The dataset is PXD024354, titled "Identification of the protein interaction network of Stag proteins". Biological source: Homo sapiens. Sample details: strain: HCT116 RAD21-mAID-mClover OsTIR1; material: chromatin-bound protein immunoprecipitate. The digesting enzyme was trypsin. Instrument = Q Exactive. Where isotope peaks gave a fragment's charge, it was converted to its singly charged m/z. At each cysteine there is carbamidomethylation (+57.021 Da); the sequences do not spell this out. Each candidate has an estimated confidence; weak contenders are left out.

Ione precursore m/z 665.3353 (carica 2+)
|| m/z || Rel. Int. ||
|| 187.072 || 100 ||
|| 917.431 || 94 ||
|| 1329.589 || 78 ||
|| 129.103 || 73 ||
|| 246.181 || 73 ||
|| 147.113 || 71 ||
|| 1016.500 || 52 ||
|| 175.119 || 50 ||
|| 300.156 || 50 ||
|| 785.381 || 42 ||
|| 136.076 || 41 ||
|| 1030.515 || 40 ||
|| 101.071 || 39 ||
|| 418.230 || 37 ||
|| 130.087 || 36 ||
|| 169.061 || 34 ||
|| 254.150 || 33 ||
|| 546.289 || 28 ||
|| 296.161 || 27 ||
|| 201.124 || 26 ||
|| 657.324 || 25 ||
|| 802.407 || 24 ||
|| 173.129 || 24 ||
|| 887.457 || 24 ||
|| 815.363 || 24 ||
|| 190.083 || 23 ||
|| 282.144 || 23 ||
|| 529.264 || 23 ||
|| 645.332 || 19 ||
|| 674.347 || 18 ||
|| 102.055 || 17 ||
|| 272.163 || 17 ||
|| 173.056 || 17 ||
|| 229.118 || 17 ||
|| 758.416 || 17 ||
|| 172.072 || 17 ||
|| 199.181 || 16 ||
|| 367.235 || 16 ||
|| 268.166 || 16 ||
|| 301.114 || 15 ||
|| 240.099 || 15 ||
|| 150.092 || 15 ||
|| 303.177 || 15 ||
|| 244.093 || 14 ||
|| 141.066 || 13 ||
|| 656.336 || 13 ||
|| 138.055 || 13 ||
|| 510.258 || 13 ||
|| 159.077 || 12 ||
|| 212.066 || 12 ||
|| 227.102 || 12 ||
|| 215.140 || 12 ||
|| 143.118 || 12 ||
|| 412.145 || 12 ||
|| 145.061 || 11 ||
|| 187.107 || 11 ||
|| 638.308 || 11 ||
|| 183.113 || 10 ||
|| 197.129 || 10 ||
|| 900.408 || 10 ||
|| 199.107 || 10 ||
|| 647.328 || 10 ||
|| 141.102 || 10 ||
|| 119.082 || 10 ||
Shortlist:
1. EGLLDQQQGDVK (confidence 99%)
Modifications: none
Molecular formula: C55H92N16O22
Theoretical neutral mass: 1328.6572 Da
Intensity explained: 59%
Bond coverage: 9 of 11
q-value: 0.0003
Source protein: Unhealthy ribosome biogenesis protein 2 homolog (URB2, Q14146)
Position in protein: 256-267
Order taken from the database: E1-G2, G9-D10
Annotated peaks:
187.072 → b(2)
917.431 → y(8)
129.103 → y(1)-H2O
246.181 → y(2)
147.113 → y(1)
300.156 → b(3)
785.381 → y(7)-NH3
1030.515 → y(9)
101.071 → immonium Q
418.230 → y(4)
130.087 → y(1)-NH3
169.061 → b(2)-H2O
546.289 → y(5)
201.124 → internal LD-CO
657.324 → y(6)-NH3
802.407 → y(7)
282.144 → b(3)-H2O
529.264 → y(5)-NH3
674.347 → y(6)
102.055 → a(1)
272.163 → a(3)
173.056 → internal GD
229.118 → internal LD
301.114 → internal QGD
244.093 → internal DQ
510.258 → b(5)-H2O
159.077 → a(2)
145.061 → internal GD-CO
900.408 → y(8)-NH3